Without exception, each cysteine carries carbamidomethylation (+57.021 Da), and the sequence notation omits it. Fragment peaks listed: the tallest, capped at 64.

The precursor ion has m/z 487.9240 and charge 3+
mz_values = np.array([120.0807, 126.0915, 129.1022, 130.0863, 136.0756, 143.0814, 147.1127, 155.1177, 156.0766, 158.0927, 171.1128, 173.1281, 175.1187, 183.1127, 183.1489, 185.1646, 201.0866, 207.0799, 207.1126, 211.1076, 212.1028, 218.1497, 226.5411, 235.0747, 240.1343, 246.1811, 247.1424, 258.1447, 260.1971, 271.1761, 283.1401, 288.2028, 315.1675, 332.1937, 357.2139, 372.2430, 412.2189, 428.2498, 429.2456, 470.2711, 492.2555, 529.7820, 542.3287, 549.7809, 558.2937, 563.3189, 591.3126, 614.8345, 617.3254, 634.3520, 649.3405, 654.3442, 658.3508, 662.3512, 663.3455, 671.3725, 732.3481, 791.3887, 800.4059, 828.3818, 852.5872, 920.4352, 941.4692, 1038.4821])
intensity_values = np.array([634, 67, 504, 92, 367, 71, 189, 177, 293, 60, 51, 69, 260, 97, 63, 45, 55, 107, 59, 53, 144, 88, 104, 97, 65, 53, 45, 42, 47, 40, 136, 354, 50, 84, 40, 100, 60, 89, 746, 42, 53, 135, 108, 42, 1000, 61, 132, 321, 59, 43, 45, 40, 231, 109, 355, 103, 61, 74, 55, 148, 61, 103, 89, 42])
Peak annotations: 147.1127 is y1 +K | 218.1497 is y2 +A | 332.1937 is y3 +N | 429.2456 is y4 +P | 542.3287 is y5 +I | 671.3725 is y6 +E | 357.2139 is b3 +KLD | 428.2498 is b4 +A | 591.3126 is b5 +Y | 662.3512 is b6 +A | 791.3887 is b7 +E | 920.4352 is b8 +E | 129.1022 is y1-H2O | 130.0863 is y1-NH3 | 315.1675 is y3-NH3 | 412.2189 is y4-NH3 | 654.3442 is y6-NH3 | 563.3189 is a5 | 634.3520 is a6 | 283.1401 is internal-PNA | 136.0756 is Imm-Y
Rank 1: KLDAYAEEIPNAK, 99%
Theoretical neutral mass: 1460.7511 Da; Precursor error: -0.6 ppm; Share of listed intensity explained: 35%; Bonds covered: 10 of 12; Source protein: Carbohydrate ABC transporter membrane protein 2, CUT1 family (Ferpe_0195, H9UA03); Position in protein: 407-419; Organism: Fervidobacterium pennivorans; Neutral mass: 1460.750 Da; Order not shown by the fragments: K1-D3

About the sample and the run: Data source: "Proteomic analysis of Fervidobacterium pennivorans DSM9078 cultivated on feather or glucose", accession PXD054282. In terms of species, the sample is from Fervidobacterium pennivorans DSM 9078. Sample conditions: strain: DSM 9078; genome: CP003260. Digestion protease: trypsin. Acquisition instrument: Orbitrap Exploris 480.